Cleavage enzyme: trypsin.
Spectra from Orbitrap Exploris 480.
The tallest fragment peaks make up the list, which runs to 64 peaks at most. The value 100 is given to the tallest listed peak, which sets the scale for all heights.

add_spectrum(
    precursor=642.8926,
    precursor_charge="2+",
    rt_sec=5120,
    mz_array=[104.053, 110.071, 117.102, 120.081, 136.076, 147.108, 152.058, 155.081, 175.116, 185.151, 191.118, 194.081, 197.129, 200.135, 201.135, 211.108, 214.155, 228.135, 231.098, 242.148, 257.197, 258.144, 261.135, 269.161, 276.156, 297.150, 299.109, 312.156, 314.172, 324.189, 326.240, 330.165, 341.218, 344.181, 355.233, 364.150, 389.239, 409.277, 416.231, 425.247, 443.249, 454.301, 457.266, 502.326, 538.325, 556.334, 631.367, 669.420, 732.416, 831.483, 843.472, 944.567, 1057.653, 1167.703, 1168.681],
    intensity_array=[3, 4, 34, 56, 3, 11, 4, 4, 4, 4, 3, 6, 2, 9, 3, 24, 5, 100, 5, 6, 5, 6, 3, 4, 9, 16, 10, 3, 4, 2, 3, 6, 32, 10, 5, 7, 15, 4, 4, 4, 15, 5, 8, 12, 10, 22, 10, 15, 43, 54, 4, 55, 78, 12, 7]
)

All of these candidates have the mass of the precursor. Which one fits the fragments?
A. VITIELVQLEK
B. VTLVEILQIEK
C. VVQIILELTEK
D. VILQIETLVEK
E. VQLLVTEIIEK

It's E: VQLLVTEIIEK. Matched b and y ions stand at 4 for A, 2 for B, 2 for C, 4 for D and 11 for E.

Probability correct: 99%
Peak identities:
ion	m/z
y2	276.156
y3	389.239
y4	502.326
y5	631.367
y6	732.416
y7	831.483
y8	944.567
y9	1057.653
b2	228.135
b3	341.218
b4	454.301
y2-18	258.144
y10-18	1167.703
y10-17	1168.681
b2-17	211.108
b3-17	324.189
internal-TE	231.098
internal-VTE-18	312.156
internal-VTE	330.165
internal-TEI	344.181
internal-QLL	355.233
internal-LVTE	443.249
internal-TEII	457.266